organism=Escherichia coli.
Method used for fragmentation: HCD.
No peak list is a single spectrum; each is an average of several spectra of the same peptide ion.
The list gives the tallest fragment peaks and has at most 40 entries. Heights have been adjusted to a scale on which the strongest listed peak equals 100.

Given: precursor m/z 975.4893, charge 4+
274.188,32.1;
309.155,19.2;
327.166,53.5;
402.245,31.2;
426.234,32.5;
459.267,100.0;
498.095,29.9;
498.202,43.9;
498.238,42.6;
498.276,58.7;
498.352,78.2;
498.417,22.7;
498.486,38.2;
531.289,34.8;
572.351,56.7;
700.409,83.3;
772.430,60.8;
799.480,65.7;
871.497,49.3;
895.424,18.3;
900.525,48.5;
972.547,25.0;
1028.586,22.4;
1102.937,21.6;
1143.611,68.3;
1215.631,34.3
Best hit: AAATTVN(+0.98)GGTVHFKGEVVNAAC(+57.02)AVDAGSVDQTVQLGQVR
Reliability: 0.50
Other contenders: AAATTVNGGTVHFKGEVVN(+0.98)AAC(+57.02)AVDAGSVDQTVQLGQVR (confidence 0.10)
The fragments leave the site open.
Peak assignments for the first candidate:
mz,ion
274.188,y2
402.245,y3
459.267,y4
572.351,y5
700.409,y6
799.480,y7
900.525,y8
1028.586,y9
1143.611,y10